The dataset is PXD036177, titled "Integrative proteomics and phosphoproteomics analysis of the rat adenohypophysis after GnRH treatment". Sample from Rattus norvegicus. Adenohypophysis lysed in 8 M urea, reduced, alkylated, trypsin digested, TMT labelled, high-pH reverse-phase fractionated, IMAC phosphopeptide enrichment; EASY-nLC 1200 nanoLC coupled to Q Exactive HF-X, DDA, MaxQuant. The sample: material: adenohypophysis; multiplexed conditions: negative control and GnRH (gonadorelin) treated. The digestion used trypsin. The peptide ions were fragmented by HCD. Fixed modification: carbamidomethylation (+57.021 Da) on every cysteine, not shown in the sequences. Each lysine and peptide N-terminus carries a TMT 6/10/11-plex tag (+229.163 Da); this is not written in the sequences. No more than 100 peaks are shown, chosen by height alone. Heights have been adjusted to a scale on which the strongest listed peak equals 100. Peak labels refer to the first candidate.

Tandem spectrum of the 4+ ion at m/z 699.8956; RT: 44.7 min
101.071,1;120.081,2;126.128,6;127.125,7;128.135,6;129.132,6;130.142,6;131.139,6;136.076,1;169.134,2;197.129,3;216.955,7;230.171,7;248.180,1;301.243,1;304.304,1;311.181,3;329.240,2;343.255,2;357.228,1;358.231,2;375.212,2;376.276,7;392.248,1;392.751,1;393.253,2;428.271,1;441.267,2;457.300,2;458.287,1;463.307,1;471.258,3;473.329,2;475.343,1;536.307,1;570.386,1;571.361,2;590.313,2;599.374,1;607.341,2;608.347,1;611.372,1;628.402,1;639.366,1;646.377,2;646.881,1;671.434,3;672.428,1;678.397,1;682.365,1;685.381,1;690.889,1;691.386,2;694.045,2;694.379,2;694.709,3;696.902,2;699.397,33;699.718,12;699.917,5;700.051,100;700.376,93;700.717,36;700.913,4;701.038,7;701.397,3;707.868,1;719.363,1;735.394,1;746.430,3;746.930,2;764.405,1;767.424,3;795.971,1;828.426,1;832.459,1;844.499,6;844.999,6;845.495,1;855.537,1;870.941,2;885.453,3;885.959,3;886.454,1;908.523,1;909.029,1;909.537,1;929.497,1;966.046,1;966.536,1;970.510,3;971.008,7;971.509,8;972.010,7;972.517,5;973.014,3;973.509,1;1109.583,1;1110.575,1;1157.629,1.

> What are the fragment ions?
646.377 (y12 2+), 696.902 (y13 2+), 746.430 (y14 2+), 795.971 (y15 2+), 844.499 (y16 2+), 908.523 (y18 2+), 966.046 (y19 2+), 441.267 (b3), 639.366 (b5), 767.424 (b6), 1109.583 (b10), 611.372 (a5), 101.071 (immonium Q), 230.171 (tag ion), 126.128 (reporter ion), 127.125 (reporter ion), 128.135 (reporter ion), 129.132 (reporter ion), 130.142 (reporter ion), 131.139 (reporter ion), 646.881 (y12 2+ isotope), 746.930 (y14 2+ isotope), 844.999 (y16 2+ isotope), 845.495 (y16 2+ 2nd isotope), 909.029 (y18 2+ isotope), 909.537 (y18 2+ 2nd isotope)

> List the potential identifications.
{"GPGPTQVDGAPVVTGTPVGILERPPR": "99%"}

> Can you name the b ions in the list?
b3, b5, b6 and b10.

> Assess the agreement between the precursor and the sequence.
The calculated m/z comes out at 699.8947, for an error of +1.3 ppm.

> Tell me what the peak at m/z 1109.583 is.
Peak at m/z 1109.583, assigned b10: the first 10 residues (GPGPTQVDGA), charge 1+.

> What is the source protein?
Phosphoinositide-3-kinase adaptor protein 1 (Pik3ap1, F1M784), residues 759 to 784.